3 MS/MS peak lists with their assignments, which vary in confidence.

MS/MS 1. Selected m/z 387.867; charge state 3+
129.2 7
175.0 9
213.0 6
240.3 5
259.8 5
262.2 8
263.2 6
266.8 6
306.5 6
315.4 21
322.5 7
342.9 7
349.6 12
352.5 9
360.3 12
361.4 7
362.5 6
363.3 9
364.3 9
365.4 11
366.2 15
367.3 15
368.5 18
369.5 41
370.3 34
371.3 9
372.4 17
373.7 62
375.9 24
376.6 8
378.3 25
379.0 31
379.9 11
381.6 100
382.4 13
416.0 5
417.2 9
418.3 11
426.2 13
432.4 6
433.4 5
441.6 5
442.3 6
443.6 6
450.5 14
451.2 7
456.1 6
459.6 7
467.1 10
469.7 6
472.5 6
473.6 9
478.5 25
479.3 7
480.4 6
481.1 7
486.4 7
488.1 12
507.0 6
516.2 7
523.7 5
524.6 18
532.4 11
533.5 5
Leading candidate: IM(ox)RDPN(deam)GVSR
Confidence in the match: more likely than not
Runners-up: IM(ox)RDPNGVSR at M+1 (less likely)
The 1 Da shift has two readings: isotope or deamidation.
Observed mass: 1160.579 Da
Fragment ions (top candidate):
- y1, 175.0
- y2, 262.2
- y4, 418.3
- y7 2+, 373.7
- b3, 417.2
- b4, 532.4
- b5 2+, 315.4

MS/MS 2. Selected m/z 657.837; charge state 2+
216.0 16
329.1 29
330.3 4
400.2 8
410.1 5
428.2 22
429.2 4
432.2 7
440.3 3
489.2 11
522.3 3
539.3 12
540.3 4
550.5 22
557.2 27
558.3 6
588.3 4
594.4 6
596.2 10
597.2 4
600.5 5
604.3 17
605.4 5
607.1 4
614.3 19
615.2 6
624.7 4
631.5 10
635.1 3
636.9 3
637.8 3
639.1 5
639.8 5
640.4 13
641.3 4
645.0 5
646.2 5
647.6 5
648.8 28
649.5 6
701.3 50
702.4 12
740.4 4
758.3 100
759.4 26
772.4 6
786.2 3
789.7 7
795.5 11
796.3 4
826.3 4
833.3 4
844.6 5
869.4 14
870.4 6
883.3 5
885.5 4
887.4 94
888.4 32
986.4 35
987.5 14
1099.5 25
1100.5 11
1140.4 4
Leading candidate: SQLVEGPN(deam)GGSIR
Confidence in the match: almost certain
Runners-up: none
Observed mass: 1313.659 Da; Order taken from the database: S1-Q2, G10-I12
Fragment ions:
- y4, 432.2
- y5, 489.2
- y6, 604.3
- y7, 701.3
- y8, 758.3
- y9, 887.4
- y10, 986.4
- y11, 1099.5
- y11 2+, 550.5
- b2, 216.0
- b3, 329.1
- b4, 428.2
- b5, 557.2
- b6, 614.3
- b8, 826.3
- b9, 883.3
- b12, 1140.4
- y8-H2O, 740.4
- y9-H2O, 869.4
- b4-H2O, 410.1
- b5-H2O, 539.3
- b6-H2O, 596.2
- a4, 400.2
- parent-H2O 2+, 648.8
- b4 M+1, 429.2
- b5 M+1, 558.3
- y6 M+1, 605.4
- b6 M+1, 615.2
- y7 M+1, 702.4
- y8 M+1, 759.4
- y9 M+1, 888.4
- y10 M+1, 987.5
- y11 M+1, 1100.5

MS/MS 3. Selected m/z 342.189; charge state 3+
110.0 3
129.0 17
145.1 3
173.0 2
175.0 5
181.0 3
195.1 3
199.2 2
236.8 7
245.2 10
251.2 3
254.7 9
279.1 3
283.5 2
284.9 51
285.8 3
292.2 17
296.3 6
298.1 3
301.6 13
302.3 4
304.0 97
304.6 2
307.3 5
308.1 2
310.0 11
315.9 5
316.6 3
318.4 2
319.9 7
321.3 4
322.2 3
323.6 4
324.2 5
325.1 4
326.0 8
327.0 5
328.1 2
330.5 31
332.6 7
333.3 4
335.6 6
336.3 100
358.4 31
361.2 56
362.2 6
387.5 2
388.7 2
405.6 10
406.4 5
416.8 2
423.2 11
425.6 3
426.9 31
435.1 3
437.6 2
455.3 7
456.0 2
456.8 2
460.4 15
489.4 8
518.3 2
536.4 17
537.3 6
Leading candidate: DGHLLKGER
Confidence in the match: almost certain
Runners-up: none
Observed mass: 1023.545 Da; Order taken from the database: D1-G2, G7-E8
Fragment ions:
- y1, 175.0
- y3, 361.2
- y4, 489.4
- y4 2+, 245.2
- y5 2+, 301.6
- y6 2+, 358.4
- y7 2+, 426.9
- y7 3+, 284.9
- b2, 173.0
- b3, 310.0
- b4, 423.2
- b5, 536.4
- b3-H2O, 292.2
- y2 or y8 3+, 304.0
- parent-H2O 3+, 336.3
- imm. H, 110.0
- y3 M+1, 362.2
- b5 M+1, 537.3

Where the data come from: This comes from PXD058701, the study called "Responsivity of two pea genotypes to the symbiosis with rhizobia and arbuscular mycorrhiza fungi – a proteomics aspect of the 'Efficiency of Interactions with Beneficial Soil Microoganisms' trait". Taxonomy: Lathyrus oleraceus. Experimental condition: strain: k-3358 (low responsive); material: root; treatment: Rhizobium leguminosarum bv. viciae RCAM 1026 + arbuscular mycorrhizal fungi; time: 4 weeks growth; medium: non-sterile soil. The protease here was trypsin. Measured on LTQ Orbitrap (CID). The fragment scans are low resolution (about ±0.5 m/z).